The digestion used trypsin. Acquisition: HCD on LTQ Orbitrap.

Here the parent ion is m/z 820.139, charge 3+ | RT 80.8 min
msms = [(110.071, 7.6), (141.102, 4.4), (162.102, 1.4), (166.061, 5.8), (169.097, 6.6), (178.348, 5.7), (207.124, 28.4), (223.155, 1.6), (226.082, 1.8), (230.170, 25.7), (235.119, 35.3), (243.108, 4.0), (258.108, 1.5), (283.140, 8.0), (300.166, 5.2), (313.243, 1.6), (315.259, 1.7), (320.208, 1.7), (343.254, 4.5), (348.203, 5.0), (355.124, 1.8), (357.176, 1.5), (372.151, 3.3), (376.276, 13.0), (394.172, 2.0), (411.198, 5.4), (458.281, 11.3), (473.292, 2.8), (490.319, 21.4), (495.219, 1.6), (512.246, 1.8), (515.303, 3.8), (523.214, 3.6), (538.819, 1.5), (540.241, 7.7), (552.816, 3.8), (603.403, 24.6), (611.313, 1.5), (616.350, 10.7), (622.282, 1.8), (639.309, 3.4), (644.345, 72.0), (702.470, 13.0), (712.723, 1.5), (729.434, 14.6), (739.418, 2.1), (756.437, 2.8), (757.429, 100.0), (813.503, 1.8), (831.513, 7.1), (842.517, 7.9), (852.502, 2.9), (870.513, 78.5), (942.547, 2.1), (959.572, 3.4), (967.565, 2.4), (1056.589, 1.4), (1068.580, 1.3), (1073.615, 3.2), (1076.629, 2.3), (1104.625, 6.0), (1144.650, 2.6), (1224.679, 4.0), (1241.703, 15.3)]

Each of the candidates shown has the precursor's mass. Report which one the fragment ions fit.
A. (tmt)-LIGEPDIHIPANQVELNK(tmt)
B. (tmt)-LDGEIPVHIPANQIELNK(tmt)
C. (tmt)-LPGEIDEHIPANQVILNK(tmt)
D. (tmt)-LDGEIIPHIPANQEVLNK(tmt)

D
Count the b and y ions that match: 12 for A, 8 for B, 4 for C and 18 for D.

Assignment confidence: very strong
Ions assigned: 757.43 b5, 870.51 b6, 644.35 b4, 235.12 internal PH, 207.12 internal PH-CO, 230.17 tag ion, 603.40 y3, 490.32 y2, 1241.70 y9, 729.43 a5, 702.47 y4, 376.28 y1, 458.28 b2, 616.35 a4, 283.14 internal PAN, 842.52 a6, 540.24 internal PANQE, 110.07 H immonium, 831.51 y5, 169.10 internal PA, 1104.63 b8, 411.20 internal PANQ, 348.20 internal IPH, 343.25 b1, 141.10 internal PA-CO, 243.11 internal NQ, 1224.68 y9-NH3, 552.82 b8²⁺, 515.30 b3, 959.57 y6, 639.31 internal PANQEV, 372.15 internal NQE, 1073.62 y7, 852.50 b6-H2O, 473.29 y2-NH3, 1144.65 y8, 967.57 b7, 1076.63 a8, 942.55 y6-NH3, 739.42 b5-H2O, 813.50 y5-H2O, 315.26 a1, 258.11 internal QE, 357.18 internal QEV, 1056.59 y7-NH3